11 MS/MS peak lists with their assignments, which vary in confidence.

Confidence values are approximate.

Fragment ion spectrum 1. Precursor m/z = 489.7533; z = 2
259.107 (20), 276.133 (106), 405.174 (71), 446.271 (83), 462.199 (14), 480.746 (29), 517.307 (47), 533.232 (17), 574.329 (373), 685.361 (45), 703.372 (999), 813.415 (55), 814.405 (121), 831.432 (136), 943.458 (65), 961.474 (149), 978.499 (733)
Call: FQEGAGK[hydroxyisobutyryl]R
Conf.: 0.90
Modified residues: hydroxyisobutyrylation on K7; Calculated monoisotopic mass: 977.4930 Da; Explained intensity: 93%; Order taken from the database: G6-R8
Fragment annotation:
mz,ion
446.271,y3
517.307,y4
574.329,y5
703.372,y6
831.432,y7
276.133,b2
405.174,b3
462.199,b4
533.232,b5
685.361,y6-H2O
813.415,y7-H2O
814.405,y7-NH3
259.107,b2-NH3
480.746,precursor-H2O^2
978.499,precursor

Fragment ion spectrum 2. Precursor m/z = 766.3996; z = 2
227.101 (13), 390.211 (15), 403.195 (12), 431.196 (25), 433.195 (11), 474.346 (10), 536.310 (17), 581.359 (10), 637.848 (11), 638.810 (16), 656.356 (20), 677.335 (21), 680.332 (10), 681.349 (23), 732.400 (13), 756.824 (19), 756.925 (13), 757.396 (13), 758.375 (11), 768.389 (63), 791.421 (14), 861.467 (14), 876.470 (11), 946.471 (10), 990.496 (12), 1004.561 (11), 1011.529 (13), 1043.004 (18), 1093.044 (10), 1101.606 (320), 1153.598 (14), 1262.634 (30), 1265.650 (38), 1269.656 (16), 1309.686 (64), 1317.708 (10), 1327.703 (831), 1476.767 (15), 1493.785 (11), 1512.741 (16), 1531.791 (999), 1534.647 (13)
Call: GFPEPK[hydroxyisobutyryl]LTWSQR
Conf.: 0.35
Other contenders: anything else 0.65
Fragment annotation:
mz,ion
390.211,y3
677.335,y5
1004.561,y7
1101.606,y8
1327.703,y10
431.196,b4
1309.686,y10-H2O
757.396,precursor-H2O^2
1531.791,precursor

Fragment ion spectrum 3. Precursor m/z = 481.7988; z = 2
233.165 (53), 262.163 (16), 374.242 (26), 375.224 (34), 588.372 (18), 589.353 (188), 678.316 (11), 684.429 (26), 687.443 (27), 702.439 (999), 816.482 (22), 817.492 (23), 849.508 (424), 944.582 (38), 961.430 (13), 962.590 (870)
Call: LFLK[hydroxyisobutyryl]VEK
Conf.: 0.90
Modified residues: hydroxyisobutyrylation on K4; Calculated monoisotopic mass: 961.5848 Da; Explained intensity: 97%; Order taken from the database: none
Fragment annotation:
mz,ion
375.224,y3
589.353,y4
702.439,y5
849.508,y6
374.242,b3
588.372,b4
687.443,b5
816.482,b6
684.429,y5-H2O
233.165,a2
962.590,precursor
817.492,b6 M+1

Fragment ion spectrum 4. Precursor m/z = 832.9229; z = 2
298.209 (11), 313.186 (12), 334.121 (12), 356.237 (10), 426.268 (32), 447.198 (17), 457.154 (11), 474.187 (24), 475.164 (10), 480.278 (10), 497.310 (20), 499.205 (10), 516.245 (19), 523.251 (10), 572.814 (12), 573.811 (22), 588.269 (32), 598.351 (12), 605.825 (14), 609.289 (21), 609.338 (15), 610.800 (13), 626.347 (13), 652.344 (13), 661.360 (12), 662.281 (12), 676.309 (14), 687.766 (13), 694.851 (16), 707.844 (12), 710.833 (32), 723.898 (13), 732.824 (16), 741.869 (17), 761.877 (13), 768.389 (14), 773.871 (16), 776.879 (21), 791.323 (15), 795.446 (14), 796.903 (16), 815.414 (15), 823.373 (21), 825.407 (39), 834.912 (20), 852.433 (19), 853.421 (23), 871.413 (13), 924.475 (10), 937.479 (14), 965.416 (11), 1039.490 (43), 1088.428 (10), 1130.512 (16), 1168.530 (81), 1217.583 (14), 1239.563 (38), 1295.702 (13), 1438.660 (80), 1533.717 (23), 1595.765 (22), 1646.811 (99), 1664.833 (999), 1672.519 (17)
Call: LLAQAEDFEQMK[hydroxyisobutyryl]R
Conf.: 0.90
Modified residues: hydroxyisobutyrylation on K12; Calculated monoisotopic mass: 1663.8240 Da; Explained intensity: 62%; Order taken from the database: F8-R13
Fragment annotation:
mz,ion
924.475,y6
1039.490,y7
1168.530,y8
1239.563,y9
1438.660,y11
298.209,b3
426.268,b4
497.310,b5
626.347,b6
710.833,y11-H2O^2
1533.717,y12-H2O
480.278,b5-NH3
871.413,b8-NH3
598.351,a6
1664.833,precursor

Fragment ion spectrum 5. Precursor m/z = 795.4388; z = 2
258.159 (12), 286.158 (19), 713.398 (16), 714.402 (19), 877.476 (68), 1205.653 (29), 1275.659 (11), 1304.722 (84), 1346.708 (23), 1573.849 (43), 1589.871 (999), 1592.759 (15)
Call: WVVNK[hydroxyisobutyryl]SSQFLAPK
Conf.: 0.35
Other contenders: anything else 0.65
Fragment annotation:
mz,ion
877.476,y8
1205.653,y10
1304.722,y11
286.158,b2
713.398,b5
1346.708,b11
258.159,a2
1589.871,precursor

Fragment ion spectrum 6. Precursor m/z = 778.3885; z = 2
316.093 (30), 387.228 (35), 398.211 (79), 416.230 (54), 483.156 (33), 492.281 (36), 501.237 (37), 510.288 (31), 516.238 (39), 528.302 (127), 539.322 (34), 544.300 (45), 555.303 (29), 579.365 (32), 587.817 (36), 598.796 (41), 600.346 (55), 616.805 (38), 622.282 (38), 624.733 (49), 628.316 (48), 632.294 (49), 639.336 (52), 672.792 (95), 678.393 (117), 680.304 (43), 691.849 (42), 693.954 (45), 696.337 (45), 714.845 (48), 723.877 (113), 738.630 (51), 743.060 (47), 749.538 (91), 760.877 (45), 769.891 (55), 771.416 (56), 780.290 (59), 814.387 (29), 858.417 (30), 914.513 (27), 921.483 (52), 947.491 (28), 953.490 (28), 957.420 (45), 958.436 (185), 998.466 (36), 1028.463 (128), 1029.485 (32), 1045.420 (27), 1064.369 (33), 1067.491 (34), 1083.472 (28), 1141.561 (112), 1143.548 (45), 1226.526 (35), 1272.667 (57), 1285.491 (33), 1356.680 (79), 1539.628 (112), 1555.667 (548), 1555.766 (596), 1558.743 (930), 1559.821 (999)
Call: unassigned

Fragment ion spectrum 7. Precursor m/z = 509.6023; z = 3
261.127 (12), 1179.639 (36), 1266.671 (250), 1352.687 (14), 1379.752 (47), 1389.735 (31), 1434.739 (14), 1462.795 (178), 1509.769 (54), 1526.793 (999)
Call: M[Oxidation]ISK[hydroxyisobutyryl]QFHHQLR
Conf.: 0.30
Other contenders: anything else 0.70
Fragment annotation:
mz,ion
1179.639,y8
1266.671,y9
1379.752,y10
261.127,b2
1352.687,b10
1526.793,precursor

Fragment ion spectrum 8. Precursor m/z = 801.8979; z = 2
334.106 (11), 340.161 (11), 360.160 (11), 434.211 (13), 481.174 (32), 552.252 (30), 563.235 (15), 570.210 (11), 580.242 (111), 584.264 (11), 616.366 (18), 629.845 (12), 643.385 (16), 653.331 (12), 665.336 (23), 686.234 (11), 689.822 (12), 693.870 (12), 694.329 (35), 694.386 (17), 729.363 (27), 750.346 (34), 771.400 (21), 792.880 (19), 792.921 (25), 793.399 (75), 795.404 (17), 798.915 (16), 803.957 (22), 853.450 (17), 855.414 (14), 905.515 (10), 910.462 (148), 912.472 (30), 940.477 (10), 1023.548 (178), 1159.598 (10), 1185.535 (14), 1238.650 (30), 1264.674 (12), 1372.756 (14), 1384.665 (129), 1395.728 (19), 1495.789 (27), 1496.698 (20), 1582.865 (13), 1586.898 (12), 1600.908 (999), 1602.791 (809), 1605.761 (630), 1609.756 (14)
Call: FAM[Oxidation]DVIGGKYNSAK[hydroxyisobutyryl]
Conf.: 0.35
Other contenders: FAM[Oxidation]DVIGGK[hydroxyisobutyryl]YNSAK 0.05; anything else 0.60
Localization is not certain.
Fragment annotation (best match):
mz,ion
853.450,y7
910.462,y8
1023.548,y9
1384.665,y12
481.174,b4
580.242,b5
750.346,b7
792.880,precursor-H2O^2
1602.791,precursor

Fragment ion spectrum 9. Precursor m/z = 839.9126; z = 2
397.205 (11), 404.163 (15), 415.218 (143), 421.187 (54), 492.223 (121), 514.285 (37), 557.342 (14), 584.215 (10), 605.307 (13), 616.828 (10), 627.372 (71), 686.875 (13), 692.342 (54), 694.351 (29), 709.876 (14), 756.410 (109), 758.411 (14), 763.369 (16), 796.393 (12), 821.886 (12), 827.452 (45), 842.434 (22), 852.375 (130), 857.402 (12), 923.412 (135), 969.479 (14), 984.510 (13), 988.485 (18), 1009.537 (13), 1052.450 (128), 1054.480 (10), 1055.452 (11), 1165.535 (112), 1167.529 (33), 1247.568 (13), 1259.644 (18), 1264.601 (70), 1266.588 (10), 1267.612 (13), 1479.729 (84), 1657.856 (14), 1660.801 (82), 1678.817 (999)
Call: AEK[hydroxyisobutyryl]VLEAC[Carbamidomethyl]SIAC[Carbamidomethyl]NK
Conf.: 0.90
Modified residues: hydroxyisobutyrylation on K3, carbamidomethylation on C8 and carbamidomethylation on C12; Calculated monoisotopic mass: 1677.8066 Da; Explained intensity: 82%; Order taken from the database: A1-K3, C12-K14
Fragment annotation:
mz,ion
421.187,y3
492.223,y4
605.307,y5
692.342,y6
852.375,y7
923.412,y8
1052.450,y9
1165.535,y10
1264.601,y11
415.218,b3
514.285,b4
627.372,b5
756.410,b6
827.452,b7
404.163,y3-NH3
1247.568,y11-NH3
397.205,b3-H2O
969.479,b8-H2O
1678.817,precursor

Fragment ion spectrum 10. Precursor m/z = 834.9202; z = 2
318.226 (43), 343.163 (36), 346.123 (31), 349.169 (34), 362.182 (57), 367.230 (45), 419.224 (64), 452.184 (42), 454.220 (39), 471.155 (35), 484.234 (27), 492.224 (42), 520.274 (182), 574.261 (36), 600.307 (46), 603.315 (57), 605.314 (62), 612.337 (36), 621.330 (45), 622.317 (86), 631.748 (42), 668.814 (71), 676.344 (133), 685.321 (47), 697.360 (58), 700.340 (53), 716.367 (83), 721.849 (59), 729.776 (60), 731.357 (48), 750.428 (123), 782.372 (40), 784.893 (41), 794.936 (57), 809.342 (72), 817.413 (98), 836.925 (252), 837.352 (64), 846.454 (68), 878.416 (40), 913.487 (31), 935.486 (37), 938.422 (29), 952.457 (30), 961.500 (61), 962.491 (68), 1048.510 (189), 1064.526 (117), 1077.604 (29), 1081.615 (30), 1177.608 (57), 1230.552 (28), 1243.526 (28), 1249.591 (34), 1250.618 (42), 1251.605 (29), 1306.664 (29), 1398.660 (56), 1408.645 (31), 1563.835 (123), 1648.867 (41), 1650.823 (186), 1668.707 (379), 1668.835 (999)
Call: GK[hydroxyisobutyryl]FTTSDVAAIETDK
Conf.: 0.85
Other contenders: anything else 0.15
Modified residues: hydroxyisobutyrylation on K2; Calculated monoisotopic mass: 1667.8254 Da; Explained intensity: 42%; Order taken from the database: G1-F3, V8-A9, T13-K15
Fragment annotation:
mz,ion
492.224,y4
605.314,y5
676.344,y6
846.454,y8
961.500,y9
1048.510,y10
1250.618,y12
419.224,b3
520.274,b4
621.330,b5
1064.526,b10
1177.608,b11
1306.664,b12
603.315,b5-H2O
1668.835,precursor
346.123,int. ETD

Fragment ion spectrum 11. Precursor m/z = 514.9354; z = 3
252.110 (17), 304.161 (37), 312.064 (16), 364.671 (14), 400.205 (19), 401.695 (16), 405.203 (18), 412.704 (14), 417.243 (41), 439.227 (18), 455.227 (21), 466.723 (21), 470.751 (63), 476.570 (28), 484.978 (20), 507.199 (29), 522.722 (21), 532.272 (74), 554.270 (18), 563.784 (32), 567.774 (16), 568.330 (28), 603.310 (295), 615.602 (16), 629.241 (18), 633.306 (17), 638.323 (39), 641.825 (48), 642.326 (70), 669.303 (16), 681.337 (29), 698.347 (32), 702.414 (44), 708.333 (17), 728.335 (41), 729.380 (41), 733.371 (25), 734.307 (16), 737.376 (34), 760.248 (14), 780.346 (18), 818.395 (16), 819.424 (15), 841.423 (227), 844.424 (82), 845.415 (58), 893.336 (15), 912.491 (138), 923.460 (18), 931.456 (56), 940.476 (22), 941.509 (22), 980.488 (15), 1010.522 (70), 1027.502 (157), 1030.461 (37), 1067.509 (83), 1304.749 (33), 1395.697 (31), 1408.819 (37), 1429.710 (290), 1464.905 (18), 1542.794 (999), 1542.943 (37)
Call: LFK[hydroxyisobutyryl]HNDVADLER
Conf.: 0.90
Modified residues: hydroxyisobutyrylation on K3; Calculated monoisotopic mass: 1541.7838 Da; Explained intensity: 63%; Order taken from the database: K3-H4, N5-D6, E11-R12
Fragment annotation:
mz,ion
304.161,y2
417.243,y3
532.272,y4
603.310,y5
931.456,y8
641.825,y10^2
1429.710,y11
841.423,b6
940.476,b7
470.751,b7^2
563.784,b9^2
400.205,y7-H2O^2
633.306,y10-NH3^2
412.704,b6-NH3^2
923.460,b7-NH3
912.491,a7
1542.794,precursor
642.326,y10^2 M+1

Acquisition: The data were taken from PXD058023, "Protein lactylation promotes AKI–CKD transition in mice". This sample is of Mus musculus origin. The peptides result from digestion with trypsin. Spectrometer: timsTOF Pro. The software merged each recognised isotope cluster into one peak at charge 1.